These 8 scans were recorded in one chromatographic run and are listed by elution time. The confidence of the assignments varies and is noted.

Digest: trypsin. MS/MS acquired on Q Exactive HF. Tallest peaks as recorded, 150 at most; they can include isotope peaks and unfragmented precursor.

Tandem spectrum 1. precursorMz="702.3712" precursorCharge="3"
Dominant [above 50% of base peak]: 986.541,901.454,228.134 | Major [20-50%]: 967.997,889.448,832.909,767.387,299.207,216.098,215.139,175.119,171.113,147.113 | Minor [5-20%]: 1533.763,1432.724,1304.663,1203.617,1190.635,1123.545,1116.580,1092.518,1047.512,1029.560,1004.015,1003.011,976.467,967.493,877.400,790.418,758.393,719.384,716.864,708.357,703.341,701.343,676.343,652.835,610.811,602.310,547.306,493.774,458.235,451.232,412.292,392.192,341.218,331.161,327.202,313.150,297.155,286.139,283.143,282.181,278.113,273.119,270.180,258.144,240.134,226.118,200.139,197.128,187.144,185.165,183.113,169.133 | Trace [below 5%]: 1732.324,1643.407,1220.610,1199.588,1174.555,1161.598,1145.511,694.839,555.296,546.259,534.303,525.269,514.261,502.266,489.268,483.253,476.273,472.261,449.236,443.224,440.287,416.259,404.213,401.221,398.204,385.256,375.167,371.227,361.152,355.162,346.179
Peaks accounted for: 175.119 is y1 +R | 416.259 is y3 +QI | 547.306 is y4 +M | 676.343 is y5 +E | 901.454 is y8 +PGA | 451.232 is y8^2 | 1116.580 is y10 +SK | 602.310 is y11^2 +S | 1304.663 is y12 +T | 652.835 is y12^2 | 1432.724 is y13 +Q | 716.864 is y13^2 | 1533.763 is y14 +T | 767.387 is y14^2 | 832.909 is y15^2 +M | 889.448 is y16^2 +L | 967.493 is y18^2 +GV | 1003.011 is y19^2 +A | 171.113 is b2 +VA | 228.134 is b3 +G | 327.202 is b4 +V | 440.287 is b5 +L | 708.357 is y13-NH3^2 | 200.139 is a3 | 299.207 is a4 | 412.292 is a5 | 226.118 is int(PGA) | 270.180 is int(GVL) | 313.150 is int(TQT-H2O) | 331.161 is int(TQT) | 341.218 is int(AGVL) | 346.179 is int(LMT) | 355.162 is int(PGAE) | 361.152 is int(MTQ) | 401.221 is int(GVLM) | 404.213 is int(TSSK) | 967.997 is y18^2 iso1
Best candidate: VAGVLMTQTSSKPGAEMQIR picked at isotope +1
Match confidence: confident, 99%

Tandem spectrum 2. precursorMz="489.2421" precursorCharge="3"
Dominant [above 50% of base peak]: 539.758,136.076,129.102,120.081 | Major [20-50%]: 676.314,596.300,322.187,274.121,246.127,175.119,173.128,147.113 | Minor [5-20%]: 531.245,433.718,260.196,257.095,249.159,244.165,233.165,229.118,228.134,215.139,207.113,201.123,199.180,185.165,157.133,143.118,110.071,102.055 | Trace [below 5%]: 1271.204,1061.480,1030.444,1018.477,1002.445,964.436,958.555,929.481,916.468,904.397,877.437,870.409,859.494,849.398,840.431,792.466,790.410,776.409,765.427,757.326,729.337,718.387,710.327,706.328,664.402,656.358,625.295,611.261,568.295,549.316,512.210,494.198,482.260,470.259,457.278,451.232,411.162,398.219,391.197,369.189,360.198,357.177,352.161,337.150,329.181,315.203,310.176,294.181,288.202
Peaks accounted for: 175.119 is y1 +R | 322.187 is y2 +F | 451.232 is y3 +E | 611.261 is y4 +C[Carbamidomethyl] | 710.327 is y5 +V | 433.718 is y6^2 +R | 539.758 is y8^2 +PD | 596.300 is y9^2 +I | 676.314 is y10^2 +C[Carbamidomethyl] | 274.121 is b2 +LC[Carbamidomethyl] | 849.398 is y6-NH3 | 964.436 is y7-NH3 | 1061.480 is y8-NH3 | 531.245 is y8-NH3^2 | 246.127 is a2 | 369.189 is int(PDR) | 757.326 is int(PDRVC[Carbamidomethyl]E) | 102.055 is E immonium | 120.081 is F immonium
Best candidate: LC[Carbamidomethyl]IPDRVC[Carbamidomethyl]EFR picked at isotope +1
Match confidence: confident, 99%

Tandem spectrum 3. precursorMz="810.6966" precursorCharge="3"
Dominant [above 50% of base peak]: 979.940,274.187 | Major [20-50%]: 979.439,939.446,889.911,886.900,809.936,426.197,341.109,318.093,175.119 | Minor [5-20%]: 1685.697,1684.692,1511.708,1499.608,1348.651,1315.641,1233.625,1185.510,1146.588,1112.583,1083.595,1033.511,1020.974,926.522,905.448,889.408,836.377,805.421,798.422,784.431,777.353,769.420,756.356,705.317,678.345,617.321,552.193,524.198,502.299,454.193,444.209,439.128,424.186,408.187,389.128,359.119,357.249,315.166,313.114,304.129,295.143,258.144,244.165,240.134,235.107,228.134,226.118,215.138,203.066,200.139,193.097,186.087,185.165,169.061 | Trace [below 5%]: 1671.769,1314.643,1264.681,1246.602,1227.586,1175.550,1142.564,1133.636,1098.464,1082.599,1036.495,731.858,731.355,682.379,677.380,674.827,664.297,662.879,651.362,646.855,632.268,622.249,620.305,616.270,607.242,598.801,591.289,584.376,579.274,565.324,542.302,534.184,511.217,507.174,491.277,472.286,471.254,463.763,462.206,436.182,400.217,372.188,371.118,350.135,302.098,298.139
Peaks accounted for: 926.522 is y7 | 463.763 is y7^2 | 1112.583 is y9 +GE | 1314.643 is y11 +SD | 731.355 is y12^2 +F | 889.408 is y16^2 | 203.066 is b2 +SD | 318.093 is b3 +D | 389.128 is b4 +A | 552.193 is b5 +Y | 258.144 is y2-H2O | 371.118 is b4-H2O | 534.184 is b5-H2O | 524.198 is a5 | 731.858 is y12^2 iso1 | 889.911 is y16^2 iso1 | 1315.641 is y11 iso1
Best candidate: SDDAYVGGSDFSDGEPFHRLEK picked at isotope +2
Match confidence: fairly confident, 90%

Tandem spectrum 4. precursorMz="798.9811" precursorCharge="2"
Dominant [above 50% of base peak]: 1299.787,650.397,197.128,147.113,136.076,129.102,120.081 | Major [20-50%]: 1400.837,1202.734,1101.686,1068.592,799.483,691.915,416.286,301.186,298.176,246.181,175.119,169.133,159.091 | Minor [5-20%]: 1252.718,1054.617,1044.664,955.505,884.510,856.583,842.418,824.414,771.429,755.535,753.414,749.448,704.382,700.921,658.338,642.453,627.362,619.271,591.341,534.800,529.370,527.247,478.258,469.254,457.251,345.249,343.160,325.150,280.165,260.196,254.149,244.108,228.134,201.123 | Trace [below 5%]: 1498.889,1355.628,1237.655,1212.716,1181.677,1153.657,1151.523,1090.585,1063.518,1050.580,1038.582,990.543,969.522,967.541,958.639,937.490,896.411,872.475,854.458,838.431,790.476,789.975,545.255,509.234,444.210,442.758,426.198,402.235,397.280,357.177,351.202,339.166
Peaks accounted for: 147.113 is y1 +K | 246.181 is y2 +V | 345.249 is y3 +V | 416.286 is y4 +A | 529.370 is y5 +L | 642.453 is y6 +L | 755.535 is y7 +I | 856.583 is y8 +T | 1044.664 is y10 +ST | 1101.686 is y11 +G | 1202.734 is y12 +T | 1299.787 is y13 +P | 650.397 is y13^2 | 1400.837 is y14 +T | 700.921 is y14^2 | 749.448 is y15^2 +P | 197.128 is b2 +VP | 298.176 is b3 +T | 842.418 is b9 | 955.505 is b10 +I | 1068.592 is b11 +L | 1181.677 is b12 +L | 1252.718 is b13 +A | 129.102 is y1-H2O | 691.915 is y14-H2O^2 | 280.165 is b3-H2O | 824.414 is b9-H2O | 937.490 is b10-H2O | 1050.580 is b11-H2O | 169.133 is a2 | 789.975 is prec-H2O^2 | 343.160 is int(PTGS) | 357.177 is int(TPTG) | 397.280 is int(LLAV) | 444.210 is int(PTGST) | 545.255 is int(PTGSTT) | 790.476 is prec-H2O^2 iso1
Best candidate: VPTPTGSTTILLAVVK
Match confidence: leaning, 75%

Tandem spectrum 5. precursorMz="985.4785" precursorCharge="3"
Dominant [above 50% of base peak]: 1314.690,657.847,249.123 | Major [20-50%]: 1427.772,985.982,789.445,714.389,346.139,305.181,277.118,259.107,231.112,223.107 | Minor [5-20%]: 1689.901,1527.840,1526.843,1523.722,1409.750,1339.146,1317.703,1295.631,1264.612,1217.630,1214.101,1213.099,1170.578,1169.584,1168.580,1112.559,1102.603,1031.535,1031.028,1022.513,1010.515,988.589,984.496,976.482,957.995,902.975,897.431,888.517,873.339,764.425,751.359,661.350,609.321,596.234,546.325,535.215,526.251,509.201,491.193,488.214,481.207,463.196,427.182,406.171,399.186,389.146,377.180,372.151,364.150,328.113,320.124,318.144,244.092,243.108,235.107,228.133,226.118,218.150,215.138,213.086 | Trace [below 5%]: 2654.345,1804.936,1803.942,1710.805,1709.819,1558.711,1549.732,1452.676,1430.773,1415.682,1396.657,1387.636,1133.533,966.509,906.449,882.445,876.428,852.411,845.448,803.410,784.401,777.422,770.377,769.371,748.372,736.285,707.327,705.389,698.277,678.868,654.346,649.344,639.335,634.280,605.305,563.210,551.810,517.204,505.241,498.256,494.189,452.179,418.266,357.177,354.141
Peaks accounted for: 218.150 is y2 +AK | 305.181 is y3 +S | 418.266 is y4 +I | 546.325 is y5 +Q | 661.350 is y6 +D | 789.445 is y7 +K | 888.517 is y8 +V | 1102.603 is y10 +DV | 551.810 is y10^2 | 1217.630 is y11 +D | 609.321 is y11^2 | 1314.690 is y12 +P | 657.847 is y12^2 | 1427.772 is y13 +L | 714.389 is y13^2 | 1526.843 is y14 +V | 1689.901 is y15 +Y | 845.448 is y15^2 | 1803.942 is y16 +N | 966.509 is y17^2 +Q | 1031.028 is y18^2 +E | 1112.559 is y19^2 +Y | 1169.584 is y20^2 +N | 1213.099 is y21^2 +S | 277.118 is b2 +EF | 364.150 is b3 +S | 1409.750 is y13-H2O | 705.389 is y13-H2O^2 | 957.995 is y17-NH3^2 | 1022.513 is y18-NH3^2 | 259.107 is b2-H2O | 346.139 is b3-H2O | 509.201 is b4-H2O | 596.234 is b5-H2O | 873.339 is b7-H2O | 249.123 is a2 | 213.086 is int(PD) | 235.107 is int(FS) | 243.108 is int(QN) | 244.092 is int(DQ) | 328.113 is int(PDD) | 354.141 is int(EQN-H2O) | 357.177 is int(DQI) | 372.151 is int(EQN) | 377.180 is int(NYV) | 406.171 is int(QNY) | 427.182 is int(PDDV) | 452.179 is int(SYSN) | 494.189 is int(SNYE) | 505.241 is int(QNYV) | 526.251 is int(PDDVV) | 535.215 is int(NYEQ) | 654.346 is int(PDDVVK) | 1031.535 is y18^2 iso1 | 1527.840 is y14 iso1 | 1804.936 is y16 iso1
Best candidate: EFSYSNYEQNYVLPDDVVKDQISAK picked at isotope +3
Match confidence: confident, 99%

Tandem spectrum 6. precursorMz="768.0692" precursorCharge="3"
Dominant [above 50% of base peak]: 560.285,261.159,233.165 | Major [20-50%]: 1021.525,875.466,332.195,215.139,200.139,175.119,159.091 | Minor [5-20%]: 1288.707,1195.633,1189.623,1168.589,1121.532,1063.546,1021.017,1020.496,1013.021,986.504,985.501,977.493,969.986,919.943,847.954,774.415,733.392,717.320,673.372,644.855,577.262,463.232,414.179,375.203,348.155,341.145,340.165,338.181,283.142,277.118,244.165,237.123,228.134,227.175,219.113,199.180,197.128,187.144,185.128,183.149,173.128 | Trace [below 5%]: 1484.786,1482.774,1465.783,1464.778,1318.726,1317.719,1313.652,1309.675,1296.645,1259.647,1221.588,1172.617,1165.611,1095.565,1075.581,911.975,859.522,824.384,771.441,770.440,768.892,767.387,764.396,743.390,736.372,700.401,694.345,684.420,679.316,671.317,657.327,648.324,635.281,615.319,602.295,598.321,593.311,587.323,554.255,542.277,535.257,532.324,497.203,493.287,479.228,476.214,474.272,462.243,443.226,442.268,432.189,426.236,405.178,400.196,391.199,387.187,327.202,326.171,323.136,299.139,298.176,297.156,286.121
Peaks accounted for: 463.232 is y5 | 560.285 is y6 +P | 673.372 is y7 +L | 774.415 is y8 +T | 875.466 is y9 +T | 1075.581 is y11 +SL | 1189.623 is y12 +N | 1317.719 is y13 +K | 1464.778 is y14 +F | 911.975 is y17^2 +EQT | 1021.017 is y19^2 +AF | 261.159 is b2 +FL | 332.195 is b3 +A | 736.372 is b6 +FEQ | 1313.652 is b11 | 657.327 is b11^2 | 764.396 is b13^2 +LT | 985.501 is b17^2 | 200.139 is y2-H2O | 1095.565 is b9-NH3 | 648.324 is b11-H2O^2 | 233.165 is a2 | 185.128 is int(LA) | 187.144 is int(LT-CO) | 197.128 is int(LT-H2O) | 215.139 is int(LT) | 219.113 is int(AF) | 277.118 is int(FE) | 286.121 is int(PMG) | 348.155 is int(AFE) | 405.178 is int(FEQ) | 414.179 is int(PMGGA) | 476.214 is int(AFEQ) | 1021.525 is y19^2 iso1 | 1318.726 is y13 iso1 | 1465.783 is y14 iso1
Best candidate: FLAFEQTFKNSLTTLPMGGAK picked at isotope +1
Match confidence: confident, 99%

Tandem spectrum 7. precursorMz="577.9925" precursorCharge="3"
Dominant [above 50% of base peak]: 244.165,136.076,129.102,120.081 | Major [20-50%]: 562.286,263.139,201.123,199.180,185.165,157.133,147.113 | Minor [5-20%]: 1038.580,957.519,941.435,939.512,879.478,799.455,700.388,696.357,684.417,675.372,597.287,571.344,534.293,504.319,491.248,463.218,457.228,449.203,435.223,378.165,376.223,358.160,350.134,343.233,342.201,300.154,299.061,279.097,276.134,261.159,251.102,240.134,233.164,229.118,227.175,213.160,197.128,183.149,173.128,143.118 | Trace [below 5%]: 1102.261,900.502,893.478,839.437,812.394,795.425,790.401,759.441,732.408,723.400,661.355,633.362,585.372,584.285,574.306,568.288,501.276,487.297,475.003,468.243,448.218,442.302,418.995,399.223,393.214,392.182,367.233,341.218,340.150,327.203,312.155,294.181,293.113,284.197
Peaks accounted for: 147.113 is y1 +K | 244.165 is y2 +P | 343.233 is y3 +V | 442.302 is y4 +V | 571.344 is y5 +E | 700.388 is y6 +E | 799.455 is y7 +V | 900.502 is y8 +T | 957.519 is y9 +G | 300.154 is b3 +IAD | 463.218 is b4 +Y | 562.286 is b5 +V | 675.372 is b6 +I | 129.102 is y1-H2O | 939.512 is y9-H2O | 1038.580 is y10-H2O | 157.133 is a2 | 435.223 is a4 | 534.293 is a5 | 340.150 is int(VEE-H2O) | 350.134 is int(ADY) | 358.160 is int(VEE) | 376.223 is int(YVI) | 378.165 is int(DYV) | 449.203 is int(ADYV) | 457.228 is int(VEEV) | 491.248 is int(DYVI) | 136.076 is Y immonium
Best candidate: IADYVIVGTVEEVVPK picked at isotope +1
Match confidence: confident, 98%

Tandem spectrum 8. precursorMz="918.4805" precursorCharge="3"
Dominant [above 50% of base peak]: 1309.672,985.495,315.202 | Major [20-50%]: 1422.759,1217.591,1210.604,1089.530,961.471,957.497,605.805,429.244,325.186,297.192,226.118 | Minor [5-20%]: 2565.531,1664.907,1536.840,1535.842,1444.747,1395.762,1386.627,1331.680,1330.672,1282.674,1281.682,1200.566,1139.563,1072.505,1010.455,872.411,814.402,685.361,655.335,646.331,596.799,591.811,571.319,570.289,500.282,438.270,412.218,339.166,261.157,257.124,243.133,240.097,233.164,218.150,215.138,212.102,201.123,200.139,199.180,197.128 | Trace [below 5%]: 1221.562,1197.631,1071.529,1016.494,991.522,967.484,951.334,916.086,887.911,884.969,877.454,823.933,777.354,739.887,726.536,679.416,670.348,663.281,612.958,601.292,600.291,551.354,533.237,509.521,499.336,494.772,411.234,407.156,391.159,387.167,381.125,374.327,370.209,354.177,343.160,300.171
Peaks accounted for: 218.150 is y2 +AK | 315.202 is y3 +P | 429.244 is y4 +N | 500.282 is y5 +A | 571.319 is y6 +A | 685.361 is y7 +N | 814.402 is y8 +E | 961.471 is y9 +F | 1089.530 is y10 +Q | 1217.591 is y11 +Q | 1330.672 is y12 +L | 670.348 is b6 | 872.411 is b8 +DS | 985.495 is b9 +I | 1139.563 is b11 +PG | 570.289 is b11^2 | 1210.604 is b12 +A | 605.805 is b12^2 | 1309.672 is b13 +V | 655.335 is b13^2 | 1422.759 is b14 +I | 1535.842 is b15 +L | 200.139 is y2-H2O | 201.123 is y2-NH3 | 297.192 is y3-H2O | 411.234 is y4-H2O | 412.218 is y4-NH3 | 1071.529 is y10-H2O | 1072.505 is y10-NH3 | 1200.566 is y11-NH3 | 600.291 is y11-H2O^2 | 967.484 is b9-H2O | 596.799 is b12-H2O^2 | 646.331 is b13-H2O^2 | 823.933 is b16-NH3^2 | 957.497 is a9 | 1281.682 is a13 | 212.102 is int(NP) | 215.138 is int(EL-CO) | 226.118 is int(PGA) | 243.133 is int(EL) | 257.124 is int(QQ) | 325.186 is int(PGAV) | 354.177 is int(AANP) | 370.209 is int(LQQ) | 391.159 is int(FEN) | 438.270 is int(PGAVI) | 533.237 is int(QQFE) | 551.354 is int(PGAVIL) | 1331.680 is y12 iso1 | 1536.840 is b15 iso1
Best candidate: AAEELRDSIPGAVILQQFENAANPAK picked at isotope +1
Match confidence: fairly confident, 90%